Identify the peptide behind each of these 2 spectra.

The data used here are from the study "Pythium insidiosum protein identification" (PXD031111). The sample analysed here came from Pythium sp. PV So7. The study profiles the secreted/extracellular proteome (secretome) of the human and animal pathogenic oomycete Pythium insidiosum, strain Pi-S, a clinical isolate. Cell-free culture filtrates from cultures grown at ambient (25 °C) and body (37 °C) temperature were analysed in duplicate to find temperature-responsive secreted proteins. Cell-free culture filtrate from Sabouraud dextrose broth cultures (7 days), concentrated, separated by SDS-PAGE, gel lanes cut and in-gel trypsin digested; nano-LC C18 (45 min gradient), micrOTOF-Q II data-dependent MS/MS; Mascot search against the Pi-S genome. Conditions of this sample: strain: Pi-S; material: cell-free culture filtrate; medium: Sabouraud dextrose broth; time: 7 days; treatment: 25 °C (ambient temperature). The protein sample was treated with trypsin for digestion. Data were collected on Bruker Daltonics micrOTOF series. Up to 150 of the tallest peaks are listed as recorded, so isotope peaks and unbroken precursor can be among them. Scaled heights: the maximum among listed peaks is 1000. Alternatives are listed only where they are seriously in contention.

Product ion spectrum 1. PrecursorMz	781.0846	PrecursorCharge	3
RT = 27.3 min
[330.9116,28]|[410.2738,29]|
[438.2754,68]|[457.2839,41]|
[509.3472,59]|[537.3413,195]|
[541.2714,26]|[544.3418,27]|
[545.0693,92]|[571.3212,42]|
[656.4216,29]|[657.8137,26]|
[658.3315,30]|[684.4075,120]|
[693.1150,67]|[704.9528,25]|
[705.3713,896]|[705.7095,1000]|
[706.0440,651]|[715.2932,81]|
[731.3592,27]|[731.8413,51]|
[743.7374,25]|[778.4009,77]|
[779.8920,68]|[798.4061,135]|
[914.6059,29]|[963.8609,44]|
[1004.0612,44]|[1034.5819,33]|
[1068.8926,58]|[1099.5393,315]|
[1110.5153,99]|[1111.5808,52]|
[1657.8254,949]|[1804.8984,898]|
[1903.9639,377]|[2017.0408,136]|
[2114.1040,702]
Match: GGIPLVFPVFGSAPGFPNHGFAR (0.90)
Fragment ions:
- a(5), 410.2738
- b(5), 438.2754
- PLVF internal, 457.2839
- a(6), 509.3472
- b(6), 537.3413
- y(13)²⁺, 657.8137
- b(7), 684.4075
- y(20)³⁺, 705.3713
- y(20)³⁺ iso1, 705.7095
- y(20)³⁺ iso2, 706.0440
- y(14)²⁺, 731.3592
- y(7), 798.4061
- y(10), 1099.5393
- y(16), 1657.8254
- y(17), 1804.8984
- y(18), 1903.9639
- y(19), 2017.0408
- y(20), 2114.1040

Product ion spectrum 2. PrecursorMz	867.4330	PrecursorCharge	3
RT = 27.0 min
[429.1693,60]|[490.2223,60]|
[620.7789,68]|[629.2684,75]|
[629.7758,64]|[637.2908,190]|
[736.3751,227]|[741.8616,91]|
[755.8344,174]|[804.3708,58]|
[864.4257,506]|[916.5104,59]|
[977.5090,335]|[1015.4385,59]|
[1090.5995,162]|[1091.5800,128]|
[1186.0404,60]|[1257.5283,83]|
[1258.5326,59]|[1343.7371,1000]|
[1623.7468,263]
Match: TQTFSTYADNQPGVLIQVFEGER (0.90)
Fragment ions:
- y(4), 490.2223
- y(5), 637.2908
- y(6), 736.3751
- y(7), 864.4257
- y(8), 977.5090
- b(9), 1015.4385
- y(9), 1090.5995
- b(11), 1257.5283
- b(11) iso1, 1258.5326
- y(12), 1343.7371
- b(15), 1623.7468